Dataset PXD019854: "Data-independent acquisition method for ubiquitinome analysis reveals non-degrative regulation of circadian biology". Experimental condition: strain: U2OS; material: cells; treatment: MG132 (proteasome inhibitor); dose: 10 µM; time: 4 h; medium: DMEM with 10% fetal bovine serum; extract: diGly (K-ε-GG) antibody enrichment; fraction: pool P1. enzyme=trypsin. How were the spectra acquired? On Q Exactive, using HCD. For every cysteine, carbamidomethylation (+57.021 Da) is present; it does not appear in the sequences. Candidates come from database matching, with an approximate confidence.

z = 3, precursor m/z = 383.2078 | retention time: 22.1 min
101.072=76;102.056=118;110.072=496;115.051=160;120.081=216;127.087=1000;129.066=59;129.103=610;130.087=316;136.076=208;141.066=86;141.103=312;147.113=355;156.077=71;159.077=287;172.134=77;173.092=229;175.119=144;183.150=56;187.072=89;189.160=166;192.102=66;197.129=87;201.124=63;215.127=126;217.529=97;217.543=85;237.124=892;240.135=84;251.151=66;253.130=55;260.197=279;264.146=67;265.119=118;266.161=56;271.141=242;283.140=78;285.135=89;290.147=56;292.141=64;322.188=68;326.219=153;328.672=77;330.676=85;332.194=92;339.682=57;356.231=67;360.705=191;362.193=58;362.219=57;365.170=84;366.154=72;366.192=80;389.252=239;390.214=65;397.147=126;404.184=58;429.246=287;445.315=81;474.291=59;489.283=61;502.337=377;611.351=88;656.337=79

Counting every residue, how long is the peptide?
The peptide is 9 residues long.

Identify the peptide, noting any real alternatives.
K[GG]FVETPGQK
Posterior probability: 0.99

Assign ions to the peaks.
147.113 y1, 332.194 y3, 429.246 y4, 215.127 y4^2+, 390.214 b2, 489.283 b3, 129.103 y1-H2O, 130.087 y1-NH3, 362.219 a2, 101.072 imm Q, 102.056 imm E, 120.081 imm F

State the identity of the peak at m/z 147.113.
The signal at m/z 147.113 corresponds to y1, namely the last residue (K), charge 1+.

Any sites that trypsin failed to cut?
No, none.

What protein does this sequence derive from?
Lupus La protein (SSB, P05455), residues 166 to 174.

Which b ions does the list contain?
b2 and b3.